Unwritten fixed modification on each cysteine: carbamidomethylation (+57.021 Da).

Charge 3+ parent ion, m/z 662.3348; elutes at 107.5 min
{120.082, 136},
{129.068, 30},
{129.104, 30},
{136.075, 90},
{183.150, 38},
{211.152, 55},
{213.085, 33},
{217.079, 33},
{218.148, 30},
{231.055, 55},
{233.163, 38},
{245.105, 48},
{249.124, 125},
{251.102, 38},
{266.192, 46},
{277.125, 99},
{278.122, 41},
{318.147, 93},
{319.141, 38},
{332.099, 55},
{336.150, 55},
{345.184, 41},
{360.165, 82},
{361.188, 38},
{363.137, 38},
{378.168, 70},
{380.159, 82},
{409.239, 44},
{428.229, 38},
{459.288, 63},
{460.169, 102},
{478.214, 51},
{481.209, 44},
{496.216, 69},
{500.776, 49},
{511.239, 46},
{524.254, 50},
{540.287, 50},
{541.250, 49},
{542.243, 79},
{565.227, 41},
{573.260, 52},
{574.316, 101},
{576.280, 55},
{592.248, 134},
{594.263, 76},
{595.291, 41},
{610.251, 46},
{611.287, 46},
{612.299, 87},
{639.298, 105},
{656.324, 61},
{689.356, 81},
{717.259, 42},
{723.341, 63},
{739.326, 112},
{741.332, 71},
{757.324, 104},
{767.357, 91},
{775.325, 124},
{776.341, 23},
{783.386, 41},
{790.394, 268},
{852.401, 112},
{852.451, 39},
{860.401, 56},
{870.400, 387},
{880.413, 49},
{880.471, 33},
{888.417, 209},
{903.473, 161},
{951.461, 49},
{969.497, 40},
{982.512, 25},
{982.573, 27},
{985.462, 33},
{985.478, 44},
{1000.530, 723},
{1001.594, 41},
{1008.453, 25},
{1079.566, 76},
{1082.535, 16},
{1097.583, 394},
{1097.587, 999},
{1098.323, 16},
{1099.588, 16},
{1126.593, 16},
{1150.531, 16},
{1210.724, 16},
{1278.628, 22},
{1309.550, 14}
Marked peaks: y2 +AK at 218.148, y4 +QI at 459.288, y5 +D at 574.316, y6 +D at 689.356, y6 2+ at 345.184, y7 +T at 790.394, y8 +L at 903.473, y9 +P at 1000.530, y9 2+ at 500.776, y10 +P at 1097.583, b3 +FET at 378.168, b6 +FSY at 775.325, b7 +L at 888.417, b8 +P at 985.462, b9 +P at 1082.535, y1-H2O at 129.104, y9-H2O at 982.512, y10-H2O at 1079.566, y10-H2O 2+ at 540.287, b5-H2O at 594.263, b6-H2O at 757.324, b7-H2O at 870.400, b11-H2O at 1278.628, a2 at 249.124, p-H2O 3+ at 656.324, int. SY at 251.102, int. TDDQ at 460.169, int. PLTDD at 542.243, int. PPLTDD at 639.298, imm. F at 120.082, imm. Y at 136.075
Putative IDs:
1. FETFSYLPPLTDDQIAK (firm)
Modifications: none
Chemical formula: C93H137N19O29
Backbone bonds with an ion: 10 of 16
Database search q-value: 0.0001

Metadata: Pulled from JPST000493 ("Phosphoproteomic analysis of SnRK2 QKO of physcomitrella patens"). The study looks for phosphoproteins that act downstream of SnRK2 protein kinases in abscisic acid (ABA) signalling in the moss Physcomitrella patens. Phosphoproteomes of a SnRK2 quadruple knockout mutant were measured by label-free LC-MS/MS, presumably alongside wild type. Sample details: organism: Physcomitrella patens. Protease: trypsin. Note that the instrument was TripleTOF 5600.